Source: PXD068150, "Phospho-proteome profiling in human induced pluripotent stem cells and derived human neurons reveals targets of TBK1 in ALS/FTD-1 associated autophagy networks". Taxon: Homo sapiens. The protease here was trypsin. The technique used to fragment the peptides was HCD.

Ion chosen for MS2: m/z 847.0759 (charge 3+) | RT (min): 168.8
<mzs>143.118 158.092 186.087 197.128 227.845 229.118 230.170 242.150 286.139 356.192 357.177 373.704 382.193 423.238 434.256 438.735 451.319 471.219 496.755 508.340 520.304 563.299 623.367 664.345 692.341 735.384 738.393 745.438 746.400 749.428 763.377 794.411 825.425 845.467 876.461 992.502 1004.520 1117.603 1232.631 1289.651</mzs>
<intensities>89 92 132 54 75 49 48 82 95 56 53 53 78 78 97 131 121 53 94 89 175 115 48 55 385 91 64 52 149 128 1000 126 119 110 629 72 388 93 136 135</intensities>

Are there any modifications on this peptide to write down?
Yes. Present: a TMTpro tag on the N-terminus, oxidation on M6, phosphorylation on S10 and a TMTpro tag on K17.

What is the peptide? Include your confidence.
[+304.2071]-TNPEVM[+15.9949]VVES[+79.9663]DLSDDGK[+304.2071] [95%]

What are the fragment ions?
451.319 y1
508.340 y2
623.367 y3
738.393 y4
825.425 y5
520.304 b2
746.400 b4
845.467 b5
992.502 b6

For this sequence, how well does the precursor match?
Using the theoretical m/z of 847.0759, one obtains an error of 0.0 ppm.

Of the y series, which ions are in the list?
y1, y2, y3, y4 and y5.

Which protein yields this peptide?
Cell division cycle-associated 7-like protein (CDCA7L, Q96GN5), residues 96 to 112.

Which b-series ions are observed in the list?
b2, b4, b5 and b6.